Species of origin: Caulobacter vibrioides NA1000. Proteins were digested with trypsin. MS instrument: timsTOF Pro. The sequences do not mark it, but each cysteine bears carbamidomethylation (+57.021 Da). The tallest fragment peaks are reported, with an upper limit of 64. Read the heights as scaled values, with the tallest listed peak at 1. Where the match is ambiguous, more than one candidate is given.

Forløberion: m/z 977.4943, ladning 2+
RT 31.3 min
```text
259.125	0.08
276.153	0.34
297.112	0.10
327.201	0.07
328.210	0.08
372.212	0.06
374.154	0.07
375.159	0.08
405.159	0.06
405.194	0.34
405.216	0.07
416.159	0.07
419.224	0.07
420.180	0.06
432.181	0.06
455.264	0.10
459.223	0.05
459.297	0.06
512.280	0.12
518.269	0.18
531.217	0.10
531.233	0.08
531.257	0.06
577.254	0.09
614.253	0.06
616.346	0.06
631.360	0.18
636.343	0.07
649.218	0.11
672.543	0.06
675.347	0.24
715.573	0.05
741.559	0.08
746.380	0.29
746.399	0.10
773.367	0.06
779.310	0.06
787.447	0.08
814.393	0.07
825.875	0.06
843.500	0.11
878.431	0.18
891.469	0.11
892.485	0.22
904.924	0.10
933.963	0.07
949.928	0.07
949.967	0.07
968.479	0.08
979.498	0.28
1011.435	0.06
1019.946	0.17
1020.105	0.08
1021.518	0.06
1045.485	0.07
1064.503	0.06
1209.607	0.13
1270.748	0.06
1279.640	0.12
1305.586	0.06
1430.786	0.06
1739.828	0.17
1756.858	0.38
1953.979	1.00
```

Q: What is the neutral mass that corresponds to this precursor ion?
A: The value is 1952.974 Da, the product of (m/z − 1.00728) and 2.

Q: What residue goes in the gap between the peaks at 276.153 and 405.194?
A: Measured gap 129.041 versus residue mass 129.043: a match to glutamate (E).

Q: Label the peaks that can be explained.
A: 276.153 y2, 405.194 y3, 631.360 y5, 891.469 y7, 1279.640 y11, 814.393 y14(2+), 878.431 y15(2+), 327.201 b3, 455.264 b4, 512.280 b5, 675.347 b6, 746.380 b7, 259.125 y2-NH3, 1045.485 b10-H2O, 1305.586 b12-H2O, 968.479 p-H2O(2+), 1953.979 p

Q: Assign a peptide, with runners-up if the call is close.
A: VVQQGYATSEPYLIEKE
ID confidence: 0.99